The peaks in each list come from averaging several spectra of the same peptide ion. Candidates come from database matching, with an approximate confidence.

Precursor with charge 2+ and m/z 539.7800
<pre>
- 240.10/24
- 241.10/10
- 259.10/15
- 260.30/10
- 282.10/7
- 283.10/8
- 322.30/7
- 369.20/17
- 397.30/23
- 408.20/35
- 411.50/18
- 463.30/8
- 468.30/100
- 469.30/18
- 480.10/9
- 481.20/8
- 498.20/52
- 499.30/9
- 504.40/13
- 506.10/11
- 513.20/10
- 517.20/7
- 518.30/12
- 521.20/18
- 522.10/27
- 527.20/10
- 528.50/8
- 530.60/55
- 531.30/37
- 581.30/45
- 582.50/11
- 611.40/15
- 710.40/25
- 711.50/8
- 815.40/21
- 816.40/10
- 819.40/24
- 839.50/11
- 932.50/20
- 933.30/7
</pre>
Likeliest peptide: Q[Gln->pyro-Glu]QEEIAHIK 0.99
Mods: cyclisation to pyroglutamate on Q1
Backbone bonds with an ion: 7 of 8
Protein: Uncharacterized ABC transporter ATP-binding protein C16H5.08c (SPBC16H5.08c, O42943)
Protein's organism: Schizosaccharomyces pombe
Fragment assignments:
| m/z | ion |
|---|---|
| 468.30 | y4 |
| 530.60 | prec-H2O(2+) |
| 498.20 | b4 |
| 581.30 | y5 |
| 710.40 | y6 |
| 819.40 | b7 |
| 240.10 | b2 |
| 397.30 | y3 |
| 932.50 | b8 |
| 469.30 | y4 iso1 |
| 369.20 | b3 |
| 611.40 | b5 |
| 839.50 | y7 |
| 499.30 | b4 iso1 |
| 711.50 | y6 iso1 |

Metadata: The biological material was derived from Schizosaccharomyces pombe. Fragmented using CID. Fragment masses are of low resolution, good to about 0.5 m/z.